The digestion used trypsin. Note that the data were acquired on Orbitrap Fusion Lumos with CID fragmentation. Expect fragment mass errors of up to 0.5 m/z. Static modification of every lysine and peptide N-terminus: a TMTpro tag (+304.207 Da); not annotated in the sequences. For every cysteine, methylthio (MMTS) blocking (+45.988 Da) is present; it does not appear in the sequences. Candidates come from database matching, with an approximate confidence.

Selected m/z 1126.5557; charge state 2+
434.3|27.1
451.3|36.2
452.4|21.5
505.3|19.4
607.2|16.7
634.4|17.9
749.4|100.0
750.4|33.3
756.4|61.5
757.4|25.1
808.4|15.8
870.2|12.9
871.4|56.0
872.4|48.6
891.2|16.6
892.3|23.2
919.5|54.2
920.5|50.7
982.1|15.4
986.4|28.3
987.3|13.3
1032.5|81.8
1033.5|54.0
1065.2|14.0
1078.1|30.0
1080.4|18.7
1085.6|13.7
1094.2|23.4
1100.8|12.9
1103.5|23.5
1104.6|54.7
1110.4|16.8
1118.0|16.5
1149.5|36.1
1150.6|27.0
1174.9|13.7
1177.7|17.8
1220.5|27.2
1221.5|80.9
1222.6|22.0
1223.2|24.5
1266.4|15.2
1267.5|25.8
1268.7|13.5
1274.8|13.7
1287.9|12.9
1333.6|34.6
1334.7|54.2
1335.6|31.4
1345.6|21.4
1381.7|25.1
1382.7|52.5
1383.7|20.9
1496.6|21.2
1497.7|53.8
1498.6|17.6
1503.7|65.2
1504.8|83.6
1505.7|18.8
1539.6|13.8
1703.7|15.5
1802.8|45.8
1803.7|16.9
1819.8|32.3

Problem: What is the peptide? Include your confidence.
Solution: EAEDGIIAYDDCGVK (confidence 99%)

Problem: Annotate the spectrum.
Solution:
b1 434.3
y1 451.3
b2 505.3
y3 607.2
b3 634.4
b4 749.4
b4 13C 750.4
y4 756.4
y4 13C 757.4
y5 871.4
b6 919.5
y6 986.4
y6 13C 987.3
b7 1032.5
b7 13C 1033.5
b8-H2O 1085.6
b8 1103.5
y7 1149.5
y7 13C 1150.6
y8 1220.5
y9 1333.6
b10 1381.7
b11 1496.6
y11 1503.7

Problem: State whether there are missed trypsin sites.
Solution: There are none.